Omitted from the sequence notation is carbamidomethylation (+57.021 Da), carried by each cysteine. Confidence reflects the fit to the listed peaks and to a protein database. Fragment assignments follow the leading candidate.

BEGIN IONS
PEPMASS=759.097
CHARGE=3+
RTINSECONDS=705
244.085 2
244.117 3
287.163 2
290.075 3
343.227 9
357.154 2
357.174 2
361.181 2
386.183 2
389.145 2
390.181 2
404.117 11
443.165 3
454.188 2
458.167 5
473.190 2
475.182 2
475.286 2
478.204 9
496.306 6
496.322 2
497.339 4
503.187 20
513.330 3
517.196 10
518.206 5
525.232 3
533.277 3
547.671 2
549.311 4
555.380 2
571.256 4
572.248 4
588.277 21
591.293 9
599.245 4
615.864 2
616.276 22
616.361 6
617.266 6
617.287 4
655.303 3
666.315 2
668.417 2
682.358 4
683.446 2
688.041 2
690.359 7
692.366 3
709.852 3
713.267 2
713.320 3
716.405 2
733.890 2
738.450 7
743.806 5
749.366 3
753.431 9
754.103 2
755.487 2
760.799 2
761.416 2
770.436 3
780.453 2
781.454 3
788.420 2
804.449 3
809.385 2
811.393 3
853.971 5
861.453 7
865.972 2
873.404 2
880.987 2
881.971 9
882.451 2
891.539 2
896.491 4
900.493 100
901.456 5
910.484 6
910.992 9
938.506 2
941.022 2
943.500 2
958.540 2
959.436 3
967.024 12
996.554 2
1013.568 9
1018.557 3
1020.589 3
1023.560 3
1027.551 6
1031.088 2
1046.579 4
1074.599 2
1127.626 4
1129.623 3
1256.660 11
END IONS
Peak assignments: -
Shortlist: no confident match
Measured neutral mass: 2274.269 Da

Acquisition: The sample under study is from Mus musculus. Sample details: method: nanoLC-MS/MS, timsTOF Pro. The enzyme used for digestion was trypsin.